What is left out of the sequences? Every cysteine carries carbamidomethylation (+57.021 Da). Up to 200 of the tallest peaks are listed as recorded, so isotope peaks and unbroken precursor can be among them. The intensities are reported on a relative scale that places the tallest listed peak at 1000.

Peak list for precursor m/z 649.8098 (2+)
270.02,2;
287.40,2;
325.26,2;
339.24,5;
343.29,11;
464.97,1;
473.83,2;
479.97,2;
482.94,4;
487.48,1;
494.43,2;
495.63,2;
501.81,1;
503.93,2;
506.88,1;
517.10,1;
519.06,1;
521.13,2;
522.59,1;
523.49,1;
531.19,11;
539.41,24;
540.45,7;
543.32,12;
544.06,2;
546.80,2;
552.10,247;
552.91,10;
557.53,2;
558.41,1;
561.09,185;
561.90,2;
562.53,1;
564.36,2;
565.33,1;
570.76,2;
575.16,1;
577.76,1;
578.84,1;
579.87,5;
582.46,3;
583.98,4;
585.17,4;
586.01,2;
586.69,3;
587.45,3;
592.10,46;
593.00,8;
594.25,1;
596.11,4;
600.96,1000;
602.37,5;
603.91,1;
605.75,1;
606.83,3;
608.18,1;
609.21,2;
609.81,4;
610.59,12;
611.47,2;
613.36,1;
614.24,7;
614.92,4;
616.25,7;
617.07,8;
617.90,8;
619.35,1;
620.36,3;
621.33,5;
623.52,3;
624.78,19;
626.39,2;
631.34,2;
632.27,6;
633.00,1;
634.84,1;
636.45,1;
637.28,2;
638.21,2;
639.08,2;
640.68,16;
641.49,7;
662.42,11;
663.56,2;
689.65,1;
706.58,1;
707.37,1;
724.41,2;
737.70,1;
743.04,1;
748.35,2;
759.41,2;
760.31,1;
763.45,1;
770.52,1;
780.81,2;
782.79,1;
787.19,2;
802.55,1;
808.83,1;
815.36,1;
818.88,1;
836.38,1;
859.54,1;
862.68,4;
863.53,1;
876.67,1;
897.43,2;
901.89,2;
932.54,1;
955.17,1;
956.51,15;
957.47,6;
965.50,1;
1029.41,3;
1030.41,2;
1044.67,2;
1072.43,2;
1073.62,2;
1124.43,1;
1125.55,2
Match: RIS[Phospho]RS[Phospho]PVPAR
How sure: tentative
Alternatives: nothing close
Neutral mass: 1297.605 Da
Marked peaks: 539.41 is y5; 540.45 is y5 M+1; 600.96 is parent-98(2+)

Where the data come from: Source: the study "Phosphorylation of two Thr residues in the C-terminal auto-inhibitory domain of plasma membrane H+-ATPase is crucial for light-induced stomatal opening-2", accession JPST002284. Species of origin: Arabidopsis thaliana. Sample details: material: guard cell protoplasts; extract: phosphopeptide enrichment (HAMMOC titania). Protease used: trypsin. Acquisition was done on LTQ Orbitrap. Low-resolution MS/MS; allow 0.5 m/z on fragment masses.